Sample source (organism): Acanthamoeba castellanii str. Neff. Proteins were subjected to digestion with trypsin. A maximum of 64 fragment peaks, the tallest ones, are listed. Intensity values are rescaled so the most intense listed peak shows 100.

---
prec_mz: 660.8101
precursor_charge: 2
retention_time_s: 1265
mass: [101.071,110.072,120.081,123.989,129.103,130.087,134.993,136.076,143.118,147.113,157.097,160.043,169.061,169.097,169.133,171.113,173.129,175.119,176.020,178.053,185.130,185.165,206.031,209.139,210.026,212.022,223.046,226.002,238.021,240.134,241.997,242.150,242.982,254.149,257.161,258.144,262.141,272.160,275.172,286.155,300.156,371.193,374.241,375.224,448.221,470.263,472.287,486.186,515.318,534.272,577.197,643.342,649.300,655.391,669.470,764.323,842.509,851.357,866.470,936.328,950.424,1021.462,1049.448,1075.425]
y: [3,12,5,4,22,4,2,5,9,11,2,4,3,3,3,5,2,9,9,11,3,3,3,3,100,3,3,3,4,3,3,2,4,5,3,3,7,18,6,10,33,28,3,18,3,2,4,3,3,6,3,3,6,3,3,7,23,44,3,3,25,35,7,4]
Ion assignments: 147.113 (y1 +K), 275.172 (y2 +Q), 374.241 (y3 +V), 534.272 (y4 +C(+57.02)), 649.300 (y5 +D), 764.323 (y6 +D), 851.357 (y7 +S), 950.424 (y8 +V), 1021.462 (y9 +A), 300.156 (b3 +(+42.01)-SGI), 371.193 (b4 +A), 470.263 (b5 +V), 129.103 (y1-18), 130.087 (y1-17), 257.161 (y2-18), 258.144 (y2-17), 169.061 (b2-18), 272.160 (a3), 242.150 (int GIA), 101.071 (imm. Q)
Proposed peptides:
#1 (+42.01)-SGIAVSDDC(+57.02)VQK	near certain
PTMs: acetylation on the N-terminus and carbamidomethylation on C9
Elemental formula: C53H89N15O22S
Precursor error: +2.2 ppm
Matched intensity: 45%
Precursor neutral mass: 1319.606 Da
Order not fixed by the main ion series: S1-I3